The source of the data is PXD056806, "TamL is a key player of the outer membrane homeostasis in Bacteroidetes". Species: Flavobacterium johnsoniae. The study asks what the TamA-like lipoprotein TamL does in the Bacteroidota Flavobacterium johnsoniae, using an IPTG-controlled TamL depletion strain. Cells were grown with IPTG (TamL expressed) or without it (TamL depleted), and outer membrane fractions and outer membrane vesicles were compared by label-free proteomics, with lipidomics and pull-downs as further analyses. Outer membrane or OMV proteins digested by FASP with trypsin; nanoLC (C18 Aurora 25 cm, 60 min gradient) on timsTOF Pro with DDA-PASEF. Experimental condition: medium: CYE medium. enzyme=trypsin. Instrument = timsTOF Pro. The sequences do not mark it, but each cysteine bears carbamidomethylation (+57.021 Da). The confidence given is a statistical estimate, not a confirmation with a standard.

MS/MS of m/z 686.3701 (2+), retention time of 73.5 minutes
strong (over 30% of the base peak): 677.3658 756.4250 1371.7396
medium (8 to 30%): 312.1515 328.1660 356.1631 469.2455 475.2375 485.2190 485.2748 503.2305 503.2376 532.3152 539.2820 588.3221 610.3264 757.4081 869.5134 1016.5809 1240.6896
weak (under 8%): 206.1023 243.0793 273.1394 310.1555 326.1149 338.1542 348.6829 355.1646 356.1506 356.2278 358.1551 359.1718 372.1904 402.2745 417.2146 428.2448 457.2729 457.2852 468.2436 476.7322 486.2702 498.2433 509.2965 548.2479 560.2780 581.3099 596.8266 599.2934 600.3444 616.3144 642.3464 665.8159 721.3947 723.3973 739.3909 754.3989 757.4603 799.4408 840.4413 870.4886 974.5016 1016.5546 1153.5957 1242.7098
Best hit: MQ[Ammonia-loss]IFLPQELAAK, 70% or other, 30%
Neutral mass: 1370.726 Da
Matched peaks:
ion	m/z
y_4	402.2745
y_7	756.4250
y_8	869.5134
y_9	1016.5809
y_11	1240.6896
b_2	243.0793
b_3	356.1631
b_4	503.2305
b_5	616.3144
y_6-NH3	642.3464
y_7-NH3	739.3909
b_3-H2O	338.1542
b_4-H2O	485.2190
b_5-NH3	599.2934
a_3	328.1660
a_4	475.2375
a_5	588.3221
parent-H2O 2+	677.3658
parent	1371.7396
int. Q[Ammonia-loss]IF	372.1904
int. LPQE	468.2436
int. Q[Ammonia-loss]IFL	485.2748
int. FLPQ	486.2702
int. PQELA	539.2820